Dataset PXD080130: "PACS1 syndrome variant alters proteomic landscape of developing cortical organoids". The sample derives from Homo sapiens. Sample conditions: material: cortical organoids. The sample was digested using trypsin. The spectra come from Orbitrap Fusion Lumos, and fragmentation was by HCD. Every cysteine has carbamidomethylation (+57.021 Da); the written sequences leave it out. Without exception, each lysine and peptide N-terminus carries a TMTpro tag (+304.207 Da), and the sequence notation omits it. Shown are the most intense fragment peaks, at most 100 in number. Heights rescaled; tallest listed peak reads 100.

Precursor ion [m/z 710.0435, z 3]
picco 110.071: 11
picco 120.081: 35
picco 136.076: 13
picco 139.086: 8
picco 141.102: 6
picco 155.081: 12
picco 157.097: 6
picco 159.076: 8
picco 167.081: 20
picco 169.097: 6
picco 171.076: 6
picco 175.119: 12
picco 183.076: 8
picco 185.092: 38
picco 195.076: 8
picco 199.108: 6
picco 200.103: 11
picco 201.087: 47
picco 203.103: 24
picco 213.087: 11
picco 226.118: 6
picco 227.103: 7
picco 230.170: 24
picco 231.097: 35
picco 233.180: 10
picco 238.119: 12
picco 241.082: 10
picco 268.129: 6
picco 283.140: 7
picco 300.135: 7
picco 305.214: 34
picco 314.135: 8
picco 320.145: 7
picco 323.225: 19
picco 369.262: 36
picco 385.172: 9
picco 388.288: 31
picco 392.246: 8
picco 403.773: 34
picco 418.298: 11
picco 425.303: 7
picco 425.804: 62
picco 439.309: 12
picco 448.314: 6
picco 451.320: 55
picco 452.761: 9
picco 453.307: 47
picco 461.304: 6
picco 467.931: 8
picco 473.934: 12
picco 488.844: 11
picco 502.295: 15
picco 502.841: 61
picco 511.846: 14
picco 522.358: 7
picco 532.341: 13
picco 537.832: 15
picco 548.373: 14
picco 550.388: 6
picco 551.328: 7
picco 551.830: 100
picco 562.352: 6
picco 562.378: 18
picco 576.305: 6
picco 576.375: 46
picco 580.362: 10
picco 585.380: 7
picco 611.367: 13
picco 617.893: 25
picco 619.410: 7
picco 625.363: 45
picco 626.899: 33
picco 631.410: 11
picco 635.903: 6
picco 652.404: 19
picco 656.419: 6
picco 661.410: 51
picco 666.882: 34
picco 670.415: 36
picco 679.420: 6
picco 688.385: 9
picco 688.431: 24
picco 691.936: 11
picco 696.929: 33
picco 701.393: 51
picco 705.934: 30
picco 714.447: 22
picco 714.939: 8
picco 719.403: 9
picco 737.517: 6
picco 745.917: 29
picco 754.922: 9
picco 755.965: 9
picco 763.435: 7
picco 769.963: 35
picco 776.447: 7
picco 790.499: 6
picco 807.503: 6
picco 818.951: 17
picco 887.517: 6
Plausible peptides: {"KS(ph)VVFTSAQATTEA": "99%"}
Formula: C78[13C]14H153N18[15N]4O32P; Calculated monoisotopic mass: 2127.1110 Da; Precursor error: -1.1 ppm; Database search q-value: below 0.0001; Protein match: Carbonic anhydrase 14 (CA14, Q9ULX7); Position in protein: 324-337; Taxon: Homo sapiens; Precursor neutral mass: 2127.109 Da
What each peak is:
* 120.08 = imm F
* 201.09 = y2-H2O
* 305.21 = whole tag
* 320.15 = y3
* 369.26 = b1++
* 403.77 = b2-H3PO4++
* 452.76 = b2++
* 453.31 = b3-H3PO4++
* 502.30 = b3++
* 502.84 = b4-H3PO4++
* 551.83 = b4++
* 576.38 = b5-H3PO4++
* 625.36 = b5++
* 626.90 = b6-H3PO4++
* 666.88 = b6-H2O++
* 670.42 = b7-H3PO4++
* 705.93 = b8-H3PO4++
* 719.40 = b7++
* 737.52 = b1
* 745.92 = b8-H2O++
* 754.92 = b8++
* 769.96 = b9-H3PO4++
* 818.95 = b9++